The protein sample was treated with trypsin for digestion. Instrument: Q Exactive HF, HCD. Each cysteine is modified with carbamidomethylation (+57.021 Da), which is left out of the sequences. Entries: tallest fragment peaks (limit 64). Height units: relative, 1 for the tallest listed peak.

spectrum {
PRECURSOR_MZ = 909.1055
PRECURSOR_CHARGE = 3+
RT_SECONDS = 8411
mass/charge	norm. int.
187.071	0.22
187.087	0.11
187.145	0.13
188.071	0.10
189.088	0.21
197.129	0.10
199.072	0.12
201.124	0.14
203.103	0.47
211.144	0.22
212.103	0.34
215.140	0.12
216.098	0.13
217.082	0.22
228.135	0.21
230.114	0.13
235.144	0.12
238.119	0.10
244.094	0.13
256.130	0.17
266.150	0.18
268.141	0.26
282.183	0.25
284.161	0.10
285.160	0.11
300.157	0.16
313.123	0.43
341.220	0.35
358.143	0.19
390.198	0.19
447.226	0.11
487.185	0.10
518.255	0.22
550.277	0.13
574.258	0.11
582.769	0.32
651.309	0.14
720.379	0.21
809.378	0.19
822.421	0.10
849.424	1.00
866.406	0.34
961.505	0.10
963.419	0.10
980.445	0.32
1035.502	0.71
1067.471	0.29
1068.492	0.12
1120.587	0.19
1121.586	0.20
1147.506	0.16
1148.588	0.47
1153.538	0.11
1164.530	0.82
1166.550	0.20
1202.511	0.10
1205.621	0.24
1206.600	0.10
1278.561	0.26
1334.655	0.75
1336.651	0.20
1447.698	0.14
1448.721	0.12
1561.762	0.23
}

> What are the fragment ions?
187.071  internal GE
187.087  y3-NH3^2+
212.103  internal NP
216.098  internal TN
228.135  internal IN
244.094  internal NE
268.141  b2
300.157  internal GLE
390.198  y3
518.255  b9^2+
550.277  b5
574.258  y11-NH3^2+
582.769  y11^2+
651.309  y5
720.379  b7
809.378  y7
849.424  b8
866.406  y8
963.419  y9-NH3
980.445  y9
1035.502  b9
1067.471  y10
1120.587  a10
1121.586  a10 isotope
1147.506  y11-NH3
1148.588  b10
1164.530  y11
1278.561  y12
1334.655  b12

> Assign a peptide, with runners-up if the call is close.
  (pyro)-QRPGQGLEWIGEINPSNGGTNFNEK 99%

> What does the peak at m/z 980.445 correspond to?
m/z 980.445: y9, the last 9 residues (NGGTNFNEK), charge 1+.

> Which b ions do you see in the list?
b2, b5, b7, b8, b9, b10 and b12.

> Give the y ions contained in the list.
y3, y5, y7, y8, y9, y10, y11 and y12.